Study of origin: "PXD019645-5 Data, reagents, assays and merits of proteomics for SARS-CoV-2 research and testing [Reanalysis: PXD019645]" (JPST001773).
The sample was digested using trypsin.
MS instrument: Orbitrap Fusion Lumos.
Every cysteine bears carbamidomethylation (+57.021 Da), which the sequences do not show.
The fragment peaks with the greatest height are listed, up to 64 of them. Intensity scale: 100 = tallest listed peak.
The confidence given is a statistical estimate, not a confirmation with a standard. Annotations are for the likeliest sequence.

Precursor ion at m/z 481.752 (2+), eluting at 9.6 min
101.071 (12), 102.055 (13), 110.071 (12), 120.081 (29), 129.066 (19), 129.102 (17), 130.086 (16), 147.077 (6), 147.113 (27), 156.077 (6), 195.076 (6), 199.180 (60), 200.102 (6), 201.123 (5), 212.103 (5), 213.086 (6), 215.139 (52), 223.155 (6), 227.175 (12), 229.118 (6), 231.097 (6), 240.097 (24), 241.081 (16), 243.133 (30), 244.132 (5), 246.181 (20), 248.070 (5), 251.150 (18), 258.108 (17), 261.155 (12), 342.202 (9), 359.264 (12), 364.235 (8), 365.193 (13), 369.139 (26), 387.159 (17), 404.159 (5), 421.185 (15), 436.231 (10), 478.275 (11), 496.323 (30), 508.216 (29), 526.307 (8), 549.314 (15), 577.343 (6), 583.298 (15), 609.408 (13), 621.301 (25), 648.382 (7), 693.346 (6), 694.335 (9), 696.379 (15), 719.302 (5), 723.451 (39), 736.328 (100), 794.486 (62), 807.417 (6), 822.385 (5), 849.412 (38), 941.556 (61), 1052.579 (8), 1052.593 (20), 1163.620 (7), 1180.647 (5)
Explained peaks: 147.11 y1 +K; 261.16 y2 +N; 421.19 y3 +C; 508.22 y4 +S; 621.30 y5 +L; 736.33 y6 +D; 849.41 y7 +L; 227.18 b2 +IL; 342.20 b3 +D; 129.10 y1-H2O; 130.09 y1-NH3; 244.13 y2-NH3; 404.16 y3-NH3; 719.30 y6-NH3; 199.18 a2
Match: ILDLSCNK
Confidence in the match: very strong
Alternatives: none in contention
Formula: C40H71N11O14S; Monoisotopic mass: 961.4903 Da; Share of listed intensity explained: 33%; Backbone bonds with an ion: 7 of 7; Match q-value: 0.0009; Order not shown by the fragments: none
Probably co-isolated: IEEQFANLHIVK [z=3] - 243.13 b2; 246.18 y2; 359.26 y3; 496.32 y4; 609.41 y5; 723.45 y6; 794.49 y7; 941.56 y8